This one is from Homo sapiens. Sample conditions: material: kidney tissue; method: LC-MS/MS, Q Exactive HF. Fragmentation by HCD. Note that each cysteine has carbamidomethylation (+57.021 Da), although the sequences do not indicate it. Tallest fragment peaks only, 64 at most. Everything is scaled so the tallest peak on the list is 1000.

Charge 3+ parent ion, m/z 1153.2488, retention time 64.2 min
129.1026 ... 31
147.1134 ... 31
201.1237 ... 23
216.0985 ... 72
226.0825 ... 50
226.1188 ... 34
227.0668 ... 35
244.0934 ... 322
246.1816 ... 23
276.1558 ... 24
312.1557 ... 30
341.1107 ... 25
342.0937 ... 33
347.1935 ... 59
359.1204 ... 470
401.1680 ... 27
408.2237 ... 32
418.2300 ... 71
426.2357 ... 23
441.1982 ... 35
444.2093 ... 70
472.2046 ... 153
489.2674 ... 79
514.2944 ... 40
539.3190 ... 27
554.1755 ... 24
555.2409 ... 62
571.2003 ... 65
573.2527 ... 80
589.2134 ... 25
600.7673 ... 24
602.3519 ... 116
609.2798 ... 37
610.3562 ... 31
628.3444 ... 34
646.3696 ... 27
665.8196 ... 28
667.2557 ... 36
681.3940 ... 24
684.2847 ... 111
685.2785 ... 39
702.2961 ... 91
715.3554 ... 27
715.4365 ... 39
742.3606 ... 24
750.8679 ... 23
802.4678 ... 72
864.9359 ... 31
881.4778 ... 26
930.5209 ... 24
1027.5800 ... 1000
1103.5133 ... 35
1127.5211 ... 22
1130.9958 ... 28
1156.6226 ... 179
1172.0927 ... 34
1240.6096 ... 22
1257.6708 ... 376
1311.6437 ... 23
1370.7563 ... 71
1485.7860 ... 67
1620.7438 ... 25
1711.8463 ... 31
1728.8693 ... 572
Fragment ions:
129.10: y1-H2O+
147.11: y1+
201.12: internal SI
216.10: internal QS
226.08: internal NE-H2O
226.12: b2-NH3+
244.09: internal NE
276.16: y2+
341.11: internal NED-H2O
347.19: y3+
359.12: internal NED
418.23: y4+
426.24: internal PQSI
472.20: internal NEDI
489.27: y5+
514.29: y10++
539.32: internal PQSIL
602.35: y6+
610.36: internal PQSILA
715.44: y7+
802.47: y8+
864.94: y16++
930.52: y9+
1027.58: y10+
1156.62: y11+
1257.67: y12+
1370.76: y13+
1485.79: y14+
1711.85: y16-NH3+
1728.87: y16+
Proposed sequence: (carb)-KASRELWMRVWSRNEDITEPQSILAAAEK (highly likely)
Modifications: carbamylation on the N-terminus
Calculated monoisotopic mass: 3456.7572 Da
Protein's organism: Homo sapiens
Residues the ladder does not order: K1-R13, N14-E15